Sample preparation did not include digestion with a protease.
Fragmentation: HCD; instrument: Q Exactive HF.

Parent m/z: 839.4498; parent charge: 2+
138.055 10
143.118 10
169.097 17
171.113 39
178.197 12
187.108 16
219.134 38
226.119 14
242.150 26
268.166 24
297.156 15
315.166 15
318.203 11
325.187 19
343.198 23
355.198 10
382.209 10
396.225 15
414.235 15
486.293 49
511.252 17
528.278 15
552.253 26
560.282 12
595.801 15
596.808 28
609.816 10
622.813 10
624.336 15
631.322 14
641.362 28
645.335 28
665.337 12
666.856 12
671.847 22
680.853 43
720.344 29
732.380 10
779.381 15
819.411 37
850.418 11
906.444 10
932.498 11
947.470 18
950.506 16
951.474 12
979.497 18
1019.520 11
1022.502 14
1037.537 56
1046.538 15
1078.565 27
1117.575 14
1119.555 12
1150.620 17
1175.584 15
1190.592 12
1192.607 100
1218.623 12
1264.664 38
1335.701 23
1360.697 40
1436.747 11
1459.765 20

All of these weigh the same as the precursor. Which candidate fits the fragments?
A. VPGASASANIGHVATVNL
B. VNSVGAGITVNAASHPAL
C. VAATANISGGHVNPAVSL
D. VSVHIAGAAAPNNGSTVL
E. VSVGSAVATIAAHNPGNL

Best fit: C

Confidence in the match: almost certain
Matched peaks: 143.118 a2, 169.097 internal PA, 171.113 b2, 187.108 internal VS, 219.134 y2, 242.150 b3, 268.166 internal PAV, 297.156 internal NIS-H2O, 315.166 internal NIS, 318.203 y3, 325.187 b4-H2O, 343.198 b4, 355.198 internal PAVS, 382.209 internal VNPA, 396.225 b5-H2O, 414.235 b5, 486.293 y5, 511.252 b6-NH3, 528.278 b6, 596.808 b13^2, 624.336 b7-NH3, 641.362 b7, 645.335 b14^2, 671.847 b15-H2O^2, 680.853 b15^2, 932.498 y10-H2O, 950.506 y10, 979.497 b11, 1019.520 y11-H2O, 1037.537 y11, 1078.565 b12, 1150.620 y12, 1175.584 b13-NH3, 1192.607 b13, 1264.664 y13, 1335.701 y14, 1360.697 b15, 1436.747 y15, 1459.765 b16